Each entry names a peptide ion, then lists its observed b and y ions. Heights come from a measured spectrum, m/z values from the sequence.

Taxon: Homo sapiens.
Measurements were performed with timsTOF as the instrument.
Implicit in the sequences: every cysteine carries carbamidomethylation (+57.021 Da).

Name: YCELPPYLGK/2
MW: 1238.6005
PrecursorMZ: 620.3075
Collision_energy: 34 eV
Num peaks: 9
317.218 9 y3+
324.101 26 b2+
453.144 28 b3+
480.282 31 y4+
577.334 32 y5+
674.387 100 y6+
787.471 31 y7+
916.514 40 y8+
1076.545 26 y9+

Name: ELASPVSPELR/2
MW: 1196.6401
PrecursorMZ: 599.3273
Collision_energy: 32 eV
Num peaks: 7
314.171 37 b3+
401.203 49 b4+
514.298 56 y4+
601.330 93 y5+
797.452 100 y7+
884.484 38 y8+
955.521 33 y9+

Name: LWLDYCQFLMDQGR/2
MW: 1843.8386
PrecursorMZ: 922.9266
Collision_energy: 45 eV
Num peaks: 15
300.171 74 b2+
360.199 29 y3+
413.255 11 b3+
475.226 48 y4+
528.282 41 b4+
606.266 100 y5+
691.345 28 b5+
719.350 95 y6+
851.376 16 b6+
866.419 27 y7+
979.434 14 b7+
994.477 42 y8+
1154.508 48 y9+
1239.587 14 b9+
1432.598 28 y11+

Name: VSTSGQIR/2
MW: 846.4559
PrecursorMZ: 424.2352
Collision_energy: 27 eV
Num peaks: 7
175.119 65 y1+
187.108 90 b2+
288.203 100 y2+
375.187 56 b4+
416.262 44 y3+
473.283 84 y4+
748.395 34 y7+

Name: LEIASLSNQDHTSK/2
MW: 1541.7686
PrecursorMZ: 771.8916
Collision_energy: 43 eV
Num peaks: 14
243.134 84 b2+
335.193 53 y3+
356.218 100 b3+
427.255 54 b4+
472.251 12 y4+
514.287 28 b5+
587.278 87 y5+
627.371 81 b6+
715.337 82 y6+
916.412 45 y8+
1029.496 66 y9+
1116.528 54 y10+
1187.565 46 y11+
1300.649 32 y12+

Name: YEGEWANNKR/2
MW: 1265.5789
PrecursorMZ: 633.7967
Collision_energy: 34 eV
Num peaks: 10
417.257 63 y3+
479.177 73 b4+
531.300 88 y4+
602.337 100 y5+
736.294 53 b6+
788.416 64 y6+
917.459 50 y7+
974.480 90 y8+
1092.474 83 b9+
1103.523 100 y9+

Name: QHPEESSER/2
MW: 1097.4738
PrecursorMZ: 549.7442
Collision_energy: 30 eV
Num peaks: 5
607.268 94 y5+
621.263 84 b5+
708.295 68 b6+
736.311 93 y6+
833.364 100 y7+